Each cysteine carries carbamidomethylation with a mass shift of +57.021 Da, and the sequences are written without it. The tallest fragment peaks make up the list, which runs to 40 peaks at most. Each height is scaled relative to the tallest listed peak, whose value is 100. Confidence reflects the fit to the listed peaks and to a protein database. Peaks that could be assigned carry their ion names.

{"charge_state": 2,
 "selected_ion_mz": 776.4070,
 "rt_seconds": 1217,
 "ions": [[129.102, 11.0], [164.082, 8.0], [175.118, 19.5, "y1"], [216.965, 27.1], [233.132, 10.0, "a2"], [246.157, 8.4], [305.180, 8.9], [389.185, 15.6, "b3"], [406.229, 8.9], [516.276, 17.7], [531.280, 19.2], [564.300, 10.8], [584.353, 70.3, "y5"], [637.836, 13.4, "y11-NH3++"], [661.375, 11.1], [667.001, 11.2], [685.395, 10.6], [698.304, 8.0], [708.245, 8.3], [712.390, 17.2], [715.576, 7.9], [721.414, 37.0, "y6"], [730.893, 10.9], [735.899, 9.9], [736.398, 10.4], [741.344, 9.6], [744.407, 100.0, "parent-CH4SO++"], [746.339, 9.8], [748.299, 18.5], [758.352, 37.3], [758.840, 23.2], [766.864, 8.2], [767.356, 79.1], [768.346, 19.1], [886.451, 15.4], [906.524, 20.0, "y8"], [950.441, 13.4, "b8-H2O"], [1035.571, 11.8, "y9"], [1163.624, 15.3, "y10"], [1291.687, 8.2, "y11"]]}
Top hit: M[Oxidation]LQQEGKHPAQLR
Conf.: firm, 99%
Mods: oxidation on M1
Elemental formula: C65H110N22O20S
Bonds covered: 7 of 12
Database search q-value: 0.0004
From protein: Pyrroline-5-carboxylate reductase 3 (Pycr3, Q9DCC4)
Protein's organism: Mus musculus
Precursor neutral mass: 1550.799 Da

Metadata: This sample is of Mus musculus origin. Sample conditions: strain: C57BL/6; material: jejunum enterocytes. Digestion protease: trypsin. Which fragmentation method? HCD.